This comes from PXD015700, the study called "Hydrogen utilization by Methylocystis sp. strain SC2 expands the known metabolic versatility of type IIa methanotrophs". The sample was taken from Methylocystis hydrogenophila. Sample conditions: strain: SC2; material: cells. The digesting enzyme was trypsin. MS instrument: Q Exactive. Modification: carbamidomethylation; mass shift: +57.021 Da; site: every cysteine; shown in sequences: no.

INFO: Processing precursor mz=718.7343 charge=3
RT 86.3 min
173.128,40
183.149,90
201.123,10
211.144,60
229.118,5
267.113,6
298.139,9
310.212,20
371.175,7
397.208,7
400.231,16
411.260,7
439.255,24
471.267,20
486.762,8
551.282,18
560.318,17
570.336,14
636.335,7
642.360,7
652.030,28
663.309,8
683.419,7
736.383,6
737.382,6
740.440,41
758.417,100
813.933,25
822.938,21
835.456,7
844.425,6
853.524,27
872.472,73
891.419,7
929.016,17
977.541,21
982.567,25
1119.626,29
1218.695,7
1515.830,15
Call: SIPIVEPEAVHEIGLVAPQR (99%)
Formula: C97H160N26O29
Theoretical neutral mass: 2153.1845 Da
Precursor mass error: -1.6 ppm
Explained intensity: 90%
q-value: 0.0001
Source protein: LysR family transcriptional regulator (EHO51_01440, A0A3G8MB57)
Observed mass: 2153.181 Da
Labelled peaks:
400.231 y3
471.267 y4
570.336 y5
683.419 y6
740.440 y7
853.524 y8
982.567 y9
1119.626 y10
560.318 y10++
1218.695 y11
1515.830 y14
758.417 y14++
822.938 y15++
872.472 y16++
929.016 y17++
977.541 y18++
652.030 y18+++
201.123 b2
411.260 b4
813.933 y15-H2O++
173.128 a2
183.149 internal IP-CO
211.144 internal IP
229.118 internal VE
298.139 internal PEA
310.212 internal PIV
397.208 internal PEAV
439.255 internal PIVE
663.309 internal PEAVHE